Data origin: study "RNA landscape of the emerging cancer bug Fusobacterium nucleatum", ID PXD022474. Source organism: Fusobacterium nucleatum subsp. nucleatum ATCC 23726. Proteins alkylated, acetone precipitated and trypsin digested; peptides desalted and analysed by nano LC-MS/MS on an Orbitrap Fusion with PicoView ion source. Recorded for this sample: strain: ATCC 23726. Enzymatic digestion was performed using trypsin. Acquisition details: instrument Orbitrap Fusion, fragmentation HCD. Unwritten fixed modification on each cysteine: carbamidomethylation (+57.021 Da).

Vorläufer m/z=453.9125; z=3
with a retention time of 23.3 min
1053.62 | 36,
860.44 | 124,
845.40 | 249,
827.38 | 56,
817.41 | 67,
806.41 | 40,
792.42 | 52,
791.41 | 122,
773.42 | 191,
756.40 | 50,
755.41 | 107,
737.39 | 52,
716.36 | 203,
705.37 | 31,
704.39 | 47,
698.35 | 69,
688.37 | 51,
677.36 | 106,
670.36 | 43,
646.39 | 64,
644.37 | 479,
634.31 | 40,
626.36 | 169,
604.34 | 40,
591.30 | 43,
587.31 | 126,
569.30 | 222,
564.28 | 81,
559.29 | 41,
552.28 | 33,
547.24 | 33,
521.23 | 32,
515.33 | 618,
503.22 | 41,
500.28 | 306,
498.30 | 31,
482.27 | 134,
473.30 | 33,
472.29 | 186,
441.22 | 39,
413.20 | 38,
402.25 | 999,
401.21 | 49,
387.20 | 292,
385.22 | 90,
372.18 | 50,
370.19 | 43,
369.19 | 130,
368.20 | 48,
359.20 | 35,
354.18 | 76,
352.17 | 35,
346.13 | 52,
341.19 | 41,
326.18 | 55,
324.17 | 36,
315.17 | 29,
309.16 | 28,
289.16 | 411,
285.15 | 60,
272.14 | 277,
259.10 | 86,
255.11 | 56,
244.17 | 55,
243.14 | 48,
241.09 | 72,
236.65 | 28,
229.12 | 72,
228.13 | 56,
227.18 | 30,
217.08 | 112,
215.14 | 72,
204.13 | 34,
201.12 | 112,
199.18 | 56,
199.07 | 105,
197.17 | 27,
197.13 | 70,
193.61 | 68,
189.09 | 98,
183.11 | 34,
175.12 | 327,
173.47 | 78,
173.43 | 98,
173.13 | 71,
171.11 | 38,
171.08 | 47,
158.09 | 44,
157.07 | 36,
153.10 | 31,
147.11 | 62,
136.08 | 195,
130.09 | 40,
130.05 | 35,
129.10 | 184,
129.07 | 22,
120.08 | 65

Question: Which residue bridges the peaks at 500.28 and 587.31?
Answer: Gap 87.03: serine (S), residue mass 87.03.

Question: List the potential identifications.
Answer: KGGGSISEEIINR
Certainty: 0.99

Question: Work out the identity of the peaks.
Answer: 402.25 -> y3 | 515.33 -> y4 | 644.37 -> y5 | 289.16 -> y2 | 175.12 -> y1 | 500.28 -> b6 | 387.20 -> b5 | 272.14 -> y2-17 | 845.40 -> b9 | 569.30 -> b7-18 | 716.36 -> b8 | 773.42 -> y6 | 472.29 -> a6 | 626.36 -> y5-18 | 482.27 -> b6-18 | 369.19 -> b5-18 | 587.31 -> b7 | 860.44 -> y7 | 217.08 -> int SE | 201.12 -> int SI | 755.41 -> y6-18 | 199.07 -> int SE-18 | 189.09 -> int SE-28 | 385.22 -> y3-17 | 215.14 -> int EI-28 | 173.13 -> int SI-28 | 698.35 -> b8-18 | 285.15 -> b7-18^2+ | 199.18 -> int II-28 | 827.38 -> b9-18 | 228.13 -> int IN | 756.40 -> y6-17 | 243.14 -> int EI | 158.09 -> y1-17 | 559.29 -> y10^2+ | 183.11 -> int SI-18 | 498.30 -> y4-17 | 227.18 -> int II | 315.17 -> int GGSI
Another precursor seems to contribute: VEIYPER (2+, m/z 453.24): 229.12 -> b2 | 401.21 -> y3 | 564.28 -> y4 | 677.36 -> y5 | 806.41 -> y6